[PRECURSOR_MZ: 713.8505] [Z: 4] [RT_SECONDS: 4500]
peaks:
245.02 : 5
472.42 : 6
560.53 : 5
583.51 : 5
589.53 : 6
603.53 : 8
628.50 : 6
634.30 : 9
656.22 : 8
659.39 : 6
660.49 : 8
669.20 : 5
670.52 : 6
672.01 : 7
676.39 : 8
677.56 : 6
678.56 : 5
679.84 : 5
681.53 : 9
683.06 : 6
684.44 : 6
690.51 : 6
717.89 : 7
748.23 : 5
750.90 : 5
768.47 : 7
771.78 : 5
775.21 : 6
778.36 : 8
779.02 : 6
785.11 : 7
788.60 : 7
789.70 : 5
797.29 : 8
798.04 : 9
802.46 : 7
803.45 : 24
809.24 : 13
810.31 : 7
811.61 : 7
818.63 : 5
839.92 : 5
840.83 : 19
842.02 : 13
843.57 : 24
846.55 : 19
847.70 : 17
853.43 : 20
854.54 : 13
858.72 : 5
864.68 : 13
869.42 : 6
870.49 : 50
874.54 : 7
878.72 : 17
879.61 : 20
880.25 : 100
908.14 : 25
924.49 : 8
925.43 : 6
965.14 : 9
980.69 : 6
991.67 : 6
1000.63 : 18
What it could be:
- DEAESGRIQAKNHLESYAYSLRN[Deamidated]SL, probability 75%
- DEAESGRIQAKNHLESYAYSLR[Deamidated]NSL, probability 15%
Precursor neutral mass: 2851.373 Da
Peak assignments for the first candidate: 690.51 = y6, 853.43 = y7 +Y, 924.49 = y8 +A, 803.45 = y21(3+), 846.55 = y22(3+) +E, 870.49 = y23(3+) +A, 245.02 = b2 +DE, 839.92 = b15(2+), 965.14 = b17(2+) +SY, 1000.63 = b18(2+) +A, 908.14 = b24(3+), 854.54 = y7 13C

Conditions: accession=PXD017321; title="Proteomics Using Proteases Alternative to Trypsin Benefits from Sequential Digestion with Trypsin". The sample was sourced from Schizosaccharomyces pombe OY26. Sample conditions: strain: oy26; material: whole cell lysate; extract: in-gel digest with AspN. The protease used was Asp-N. Instrument: LTQ Orbitrap Elite (fragmentation by CID). Fragment m/z values are accurate only to about 0.5.